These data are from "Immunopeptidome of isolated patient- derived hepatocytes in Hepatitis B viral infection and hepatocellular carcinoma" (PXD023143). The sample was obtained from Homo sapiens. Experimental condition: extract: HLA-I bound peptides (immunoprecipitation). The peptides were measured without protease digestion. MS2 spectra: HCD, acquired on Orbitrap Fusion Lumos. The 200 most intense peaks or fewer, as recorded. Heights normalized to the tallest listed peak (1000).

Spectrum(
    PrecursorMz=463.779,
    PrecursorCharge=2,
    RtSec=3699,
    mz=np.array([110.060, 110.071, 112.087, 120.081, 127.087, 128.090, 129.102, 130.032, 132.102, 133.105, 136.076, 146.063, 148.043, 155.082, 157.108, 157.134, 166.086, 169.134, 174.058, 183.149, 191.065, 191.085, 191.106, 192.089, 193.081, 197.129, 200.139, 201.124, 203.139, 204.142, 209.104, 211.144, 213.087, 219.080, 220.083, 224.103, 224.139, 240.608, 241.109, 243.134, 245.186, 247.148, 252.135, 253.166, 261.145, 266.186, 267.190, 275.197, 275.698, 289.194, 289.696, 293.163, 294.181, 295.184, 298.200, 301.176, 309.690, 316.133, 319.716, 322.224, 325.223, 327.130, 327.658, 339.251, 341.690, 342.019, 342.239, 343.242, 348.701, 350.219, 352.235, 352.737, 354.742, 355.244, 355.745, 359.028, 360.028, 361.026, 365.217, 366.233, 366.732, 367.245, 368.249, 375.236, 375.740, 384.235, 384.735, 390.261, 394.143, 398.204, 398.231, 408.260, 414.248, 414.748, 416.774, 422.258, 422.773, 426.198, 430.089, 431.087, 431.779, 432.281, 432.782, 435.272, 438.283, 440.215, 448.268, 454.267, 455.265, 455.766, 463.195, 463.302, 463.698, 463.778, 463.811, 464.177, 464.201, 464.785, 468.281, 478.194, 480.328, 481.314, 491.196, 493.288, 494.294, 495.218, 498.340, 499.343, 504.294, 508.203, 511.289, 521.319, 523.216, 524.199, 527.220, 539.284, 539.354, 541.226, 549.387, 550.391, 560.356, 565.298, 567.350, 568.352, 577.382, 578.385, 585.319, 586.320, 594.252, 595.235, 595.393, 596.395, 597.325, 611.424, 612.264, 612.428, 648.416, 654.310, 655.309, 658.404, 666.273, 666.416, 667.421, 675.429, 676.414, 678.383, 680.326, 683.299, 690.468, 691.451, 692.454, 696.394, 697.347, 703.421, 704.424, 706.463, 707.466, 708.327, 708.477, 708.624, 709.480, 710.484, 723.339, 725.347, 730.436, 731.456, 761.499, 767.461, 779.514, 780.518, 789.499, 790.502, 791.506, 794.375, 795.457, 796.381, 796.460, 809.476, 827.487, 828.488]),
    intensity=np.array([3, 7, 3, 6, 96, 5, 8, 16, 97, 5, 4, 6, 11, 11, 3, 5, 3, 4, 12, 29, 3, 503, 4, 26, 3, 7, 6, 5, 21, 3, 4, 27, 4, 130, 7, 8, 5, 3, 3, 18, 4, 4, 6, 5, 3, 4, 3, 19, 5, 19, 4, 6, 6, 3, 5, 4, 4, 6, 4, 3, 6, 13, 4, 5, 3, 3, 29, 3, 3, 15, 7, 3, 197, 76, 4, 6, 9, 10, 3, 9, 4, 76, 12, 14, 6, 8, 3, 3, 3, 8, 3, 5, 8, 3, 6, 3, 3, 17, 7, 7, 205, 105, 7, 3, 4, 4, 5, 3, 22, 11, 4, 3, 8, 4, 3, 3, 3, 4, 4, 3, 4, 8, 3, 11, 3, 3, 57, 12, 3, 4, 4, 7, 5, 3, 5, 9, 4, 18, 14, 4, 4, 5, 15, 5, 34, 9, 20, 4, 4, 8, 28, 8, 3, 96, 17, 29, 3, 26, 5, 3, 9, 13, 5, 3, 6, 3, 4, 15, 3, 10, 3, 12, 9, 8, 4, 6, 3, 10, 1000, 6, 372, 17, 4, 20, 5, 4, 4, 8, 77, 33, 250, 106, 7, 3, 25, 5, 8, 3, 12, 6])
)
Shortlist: {"M(+15.99)APLRPLL": "almost certain"}
Mods: oxidation on M1; Elemental formula: C42H75N11O10S; Cleavages seen: 7 of 7; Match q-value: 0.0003; Protein: Vitronectin (VTN, P04004); Location: 1-8; Protein's organism: Homo sapiens; Measured neutral mass: 925.543 Da
What each peak is:
m/z 112.087: immonium R-NH3
m/z 132.102: y1
m/z 133.105: y1 M+1
m/z 155.082: b2-CH4SO
m/z 183.149: internal PL-CO
m/z 191.085: a2
m/z 192.089: a2 M+1
m/z 211.144: internal PL
m/z 219.080: b2
m/z 220.083: b2 M+1
m/z 245.186: y2
m/z 252.135: b3-CH4SO
m/z 293.163: b5++
m/z 316.133: b3
m/z 341.690: b6++
m/z 342.239: y3
m/z 343.242: y3 M+1
m/z 354.742: y6++
m/z 355.244: y6++ M+1
m/z 355.745: y6++ M+2
m/z 365.217: b4-CH4SO
m/z 367.245: internal PLR
m/z 368.249: internal PLR M+1
m/z 390.261: y7++
m/z 398.231: b7++
m/z 431.779: precursor-CH4SO++
m/z 432.281: precursor-CH4SO++ M+1
m/z 432.782: precursor-CH4SO++ M+2
m/z 438.283: internal APLR
m/z 455.265: precursor-NH3++
m/z 455.766: precursor-NH3++ M+1
m/z 463.778: precursor++
m/z 480.328: y4-H2O
m/z 481.314: y4-NH3
m/z 498.340: y4
m/z 499.343: y4 M+1
m/z 521.319: b5-CH4SO
m/z 577.382: internal PLRPL
m/z 578.385: internal PLRPL M+1
m/z 585.319: b5
m/z 586.320: b5 M+1
m/z 611.424: y5
m/z 612.428: y5 M+1
m/z 691.451: y6-NH3
m/z 692.454: y6-NH3 M+1
m/z 708.477: y6
m/z 709.480: y6 M+1
m/z 710.484: y6 M+2
m/z 731.456: b7-CH4SO
m/z 767.461: a7
m/z 779.514: y7
m/z 780.518: y7 M+1
m/z 795.457: b7
m/z 796.460: b7 M+1